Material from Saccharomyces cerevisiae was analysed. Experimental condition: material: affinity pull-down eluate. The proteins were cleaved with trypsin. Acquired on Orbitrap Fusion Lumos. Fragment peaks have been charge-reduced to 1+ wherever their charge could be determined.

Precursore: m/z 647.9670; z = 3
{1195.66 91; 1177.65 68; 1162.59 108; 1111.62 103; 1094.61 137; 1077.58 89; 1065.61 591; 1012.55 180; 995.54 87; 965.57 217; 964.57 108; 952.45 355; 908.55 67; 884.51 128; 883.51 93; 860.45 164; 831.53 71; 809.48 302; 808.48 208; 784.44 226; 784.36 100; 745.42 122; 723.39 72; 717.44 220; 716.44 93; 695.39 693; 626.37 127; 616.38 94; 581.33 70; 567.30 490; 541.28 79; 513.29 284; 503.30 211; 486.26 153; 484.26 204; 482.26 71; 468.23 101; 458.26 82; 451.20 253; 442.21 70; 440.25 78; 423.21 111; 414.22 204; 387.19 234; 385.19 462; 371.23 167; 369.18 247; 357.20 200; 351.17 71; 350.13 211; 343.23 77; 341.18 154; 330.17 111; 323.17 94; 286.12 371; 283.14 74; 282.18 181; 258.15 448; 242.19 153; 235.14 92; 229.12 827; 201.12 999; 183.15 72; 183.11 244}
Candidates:
1. FYSFDGTTYDEISQIR (confidence 90%)
Mods: none | Formula: C88H124N20O30 | Mass error: -0.0 ppm | Explained intensity: 6% | Backbone bonds with an ion: 4 of 15 | Observed mass: 1940.879 Da | Residues the ladder does not order: F1-Y9, S13-R16
What each peak is: y4 at 503.30 | y7 at 860.45 | y4-NH3 at 486.26 | y6 at 745.42 | y5 at 616.38 | a2 at 283.14